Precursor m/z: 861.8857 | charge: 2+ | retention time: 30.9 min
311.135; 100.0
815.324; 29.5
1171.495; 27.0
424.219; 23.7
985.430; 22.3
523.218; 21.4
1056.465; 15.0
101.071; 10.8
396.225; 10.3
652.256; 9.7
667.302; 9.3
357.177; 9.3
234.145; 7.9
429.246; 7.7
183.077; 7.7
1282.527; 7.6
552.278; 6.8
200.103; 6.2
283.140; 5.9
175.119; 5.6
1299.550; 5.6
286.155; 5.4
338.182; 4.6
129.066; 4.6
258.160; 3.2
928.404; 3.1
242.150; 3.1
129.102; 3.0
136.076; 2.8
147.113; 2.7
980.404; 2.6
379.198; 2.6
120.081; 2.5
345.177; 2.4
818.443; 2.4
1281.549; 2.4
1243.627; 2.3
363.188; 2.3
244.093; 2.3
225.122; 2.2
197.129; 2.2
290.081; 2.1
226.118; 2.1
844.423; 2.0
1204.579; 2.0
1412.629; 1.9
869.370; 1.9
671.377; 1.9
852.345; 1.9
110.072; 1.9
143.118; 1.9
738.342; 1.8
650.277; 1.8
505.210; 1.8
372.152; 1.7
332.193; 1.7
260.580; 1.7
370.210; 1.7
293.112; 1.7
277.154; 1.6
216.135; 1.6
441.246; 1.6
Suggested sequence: [Gln->pyro-Glu]-QAQLQDAGIYEC[Carbamidomethyl]ESK
Probability: 99%
PTMs: cyclisation to pyroglutamate on the N-terminus and carbamidomethylation on C12 | Formula: C72H111N19O28S | Precursor error: +0.1 ppm | Bond coverage: 13 of 14 | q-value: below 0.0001 | Source protein: Vascular cell adhesion protein 1 (Vcam1, P29533) | Taxon: Mus musculus
Ion assignments: {"imm. Q": 101.071, "int AG": 129.066, "y1-H2O": 129.102, "imm. Y": 136.076, "y1": 147.113, "b2": 183.077, "int AQ": 200.103, "y2-H2O": 216.135, "y2": 234.145, "int QL": 242.150, "int QD": 244.093, "int IY": 277.154, "a3": 283.140, "int EC[Carbamidomethyl]": 290.081, "int YE": 293.112, "b3": 311.135, "y3-H2O": 345.177, "int LQD": 357.177, "y3": 363.188, "int QLQ": 370.210, "int QDAG": 372.152, "a4": 396.225, "b4": 424.219, "int AQLQ": 441.246, "y4-H2O": 505.210, "y4": 523.218, "b5": 552.278, "y11²⁺": 650.277, "y5": 652.256, "b6": 667.302, "b7": 738.342, "y6": 815.324, "y7": 928.404, "y8": 985.430, "y9": 1056.465, "y10": 1171.495, "y11-H2O": 1281.549, "y11-NH3": 1282.527, "y11": 1299.550, "y12": 1412.629}

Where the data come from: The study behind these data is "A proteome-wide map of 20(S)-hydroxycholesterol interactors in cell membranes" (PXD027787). The sample was prepared from Mus musculus. A biotinylated, photoreactive chemoproteomics probe mimicking the osteogenic oxysterol 20(S)-hydroxycholesterol was used to map its protein interactors in membranes of living mouse fibroblasts. Probe pulldowns with competition by 20(S)-hydroxycholesterol and related sterols were quantified by TMT multiplexing or label-free analysis. Sample conditions: strain: NIH3T3; material: cell lysate; extract: biotinylated 20(S)-hydroxycholesterol probe pulldown. The digest was prepared with trypsin. Peptides were fragmented with HCD.